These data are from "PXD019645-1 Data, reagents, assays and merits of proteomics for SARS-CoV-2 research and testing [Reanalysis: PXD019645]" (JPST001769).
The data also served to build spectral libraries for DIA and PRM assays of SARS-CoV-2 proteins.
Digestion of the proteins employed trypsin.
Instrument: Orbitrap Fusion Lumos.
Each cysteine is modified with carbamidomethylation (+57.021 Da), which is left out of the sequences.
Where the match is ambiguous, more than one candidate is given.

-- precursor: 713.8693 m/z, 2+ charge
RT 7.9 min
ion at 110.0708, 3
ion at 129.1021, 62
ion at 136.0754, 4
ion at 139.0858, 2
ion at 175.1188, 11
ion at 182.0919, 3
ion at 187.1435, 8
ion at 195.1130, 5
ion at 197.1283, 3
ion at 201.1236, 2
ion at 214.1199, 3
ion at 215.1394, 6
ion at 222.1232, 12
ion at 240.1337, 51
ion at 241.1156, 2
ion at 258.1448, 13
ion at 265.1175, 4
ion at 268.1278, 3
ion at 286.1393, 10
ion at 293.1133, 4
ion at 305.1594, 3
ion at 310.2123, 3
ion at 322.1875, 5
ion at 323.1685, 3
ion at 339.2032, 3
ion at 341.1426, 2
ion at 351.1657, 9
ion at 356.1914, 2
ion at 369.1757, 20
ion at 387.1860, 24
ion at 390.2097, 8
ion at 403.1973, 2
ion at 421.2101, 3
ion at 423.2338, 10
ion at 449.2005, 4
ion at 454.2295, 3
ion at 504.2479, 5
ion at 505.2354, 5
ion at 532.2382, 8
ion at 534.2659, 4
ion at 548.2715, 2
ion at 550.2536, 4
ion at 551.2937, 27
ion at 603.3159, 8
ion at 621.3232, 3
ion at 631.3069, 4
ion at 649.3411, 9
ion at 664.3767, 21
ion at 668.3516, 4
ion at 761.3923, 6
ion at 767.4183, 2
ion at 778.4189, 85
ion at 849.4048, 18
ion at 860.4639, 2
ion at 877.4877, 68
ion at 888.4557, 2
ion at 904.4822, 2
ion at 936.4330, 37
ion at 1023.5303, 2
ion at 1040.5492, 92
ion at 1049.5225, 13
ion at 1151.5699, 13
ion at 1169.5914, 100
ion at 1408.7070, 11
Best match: EKEYVNIQTFR, 99%
Modified residues: none
Mass error: -0.8 ppm
Share of listed intensity explained: 68%
Bonds covered: 10 of 10
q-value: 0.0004
Fragment assignments:
- 175.1188: y1
- 322.1875: y2
- 423.2338: y3
- 551.2937: y4
- 664.3767: y5
- 778.4189: y6
- 877.4877: y7
- 1040.5492: y8
- 1169.5914: y9
- 649.3411: y10++
- 258.1448: b2
- 387.1860: b3
- 550.2536: b4
- 305.1594: y2-NH3
- 534.2659: y4-NH3
- 761.3923: y6-NH3
- 860.4639: y7-NH3
- 1023.5303: y8-NH3
- 240.1337: b2-H2O
- 241.1156: b2-NH3
- 369.1757: b3-H2O
- 532.2382: b4-H2O
- 631.3069: b5-H2O
- 214.1199: internal-VN
- 265.1175: internal-EY-CO
- 293.1133: internal-EY
- 356.1914: internal-NIQ
- 403.1973: internal-KEY-H2O
- 421.2101: internal-KEY
- 136.0754: imm Y